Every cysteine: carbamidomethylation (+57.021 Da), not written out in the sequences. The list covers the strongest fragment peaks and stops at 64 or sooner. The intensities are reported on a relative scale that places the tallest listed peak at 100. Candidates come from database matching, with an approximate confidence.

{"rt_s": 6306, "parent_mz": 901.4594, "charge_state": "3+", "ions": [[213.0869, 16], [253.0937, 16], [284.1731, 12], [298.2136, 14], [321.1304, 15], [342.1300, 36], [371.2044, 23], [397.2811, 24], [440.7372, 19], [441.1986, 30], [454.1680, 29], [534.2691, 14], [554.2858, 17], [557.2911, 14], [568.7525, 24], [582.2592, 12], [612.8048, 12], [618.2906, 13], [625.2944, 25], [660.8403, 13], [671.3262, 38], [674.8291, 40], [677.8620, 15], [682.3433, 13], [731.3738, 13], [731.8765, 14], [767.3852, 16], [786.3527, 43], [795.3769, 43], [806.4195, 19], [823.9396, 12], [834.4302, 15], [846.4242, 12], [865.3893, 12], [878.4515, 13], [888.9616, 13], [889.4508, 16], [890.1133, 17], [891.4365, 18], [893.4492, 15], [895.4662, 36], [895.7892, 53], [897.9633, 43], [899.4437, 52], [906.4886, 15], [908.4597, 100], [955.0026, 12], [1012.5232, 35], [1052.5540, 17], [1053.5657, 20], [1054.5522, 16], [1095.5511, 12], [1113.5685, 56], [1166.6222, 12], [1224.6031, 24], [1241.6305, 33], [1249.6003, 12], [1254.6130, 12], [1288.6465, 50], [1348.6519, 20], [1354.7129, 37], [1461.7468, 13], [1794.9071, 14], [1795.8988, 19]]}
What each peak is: y2 at 284.1731, y3 at 371.2044, y4 at 534.2691, y5 at 671.3262, y6 at 786.3527, y7 at 899.4437, y8 at 1012.5232, y9 at 1113.5685, y9²⁺ at 557.2911, y10 at 1241.6305, y11 at 1354.7129, y11²⁺ at 677.8620, y15 at 1794.9071, y15²⁺ at 897.9633, y21³⁺ at 834.4302, b4 at 454.1680, b5 at 582.2592, b7 at 795.3769, b8 at 908.4597, b11²⁺ at 625.2944, b12 at 1348.6519, b12²⁺ at 674.8291, b13 at 1461.7468, b13²⁺ at 731.3738, y9-H2O at 1095.5511, y10-NH3 at 1224.6031, y10-NH3²⁺ at 612.8048, y15-H2O²⁺ at 888.9616, y15-NH3²⁺ at 889.4508, y18-NH3²⁺ at 1052.5540, b3-H2O at 321.1304, b8-NH3 at 891.4365, a7 at 767.3852, p-H2O³⁺ at 895.4662, p-NH3³⁺ at 895.7892, int. PD at 213.0869, int. HD at 253.0937, int. PDE at 342.1300, int. PDEV at 441.1986, int. PDEVL at 554.2858, int. PDEVLQ at 682.3433, b13²⁺+i at 731.8765, y15+i at 1795.8988
Putative IDs:
1) SNHDKNVIPDEVLQTLLDHYSHK (confidence 99%)
PTMs: none
Molecular formula: C118H184N34O39
Calculated mass: 2701.3460 Da
Matched intensity: 76%
Bonds covered: 16 of 22
Observed mass: 2701.356 Da
Order taken from the database: S1-N2, H3-D4, N6-V7, P9-E11, H22-K23

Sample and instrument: Sample species: Homo sapiens. Experimental condition: treatment: SP1 motif DNA; method: label-free; reduction/alkylation: DTT and iodoacetamide. For digestion, trypsin was used. Ions fragmented via HCD.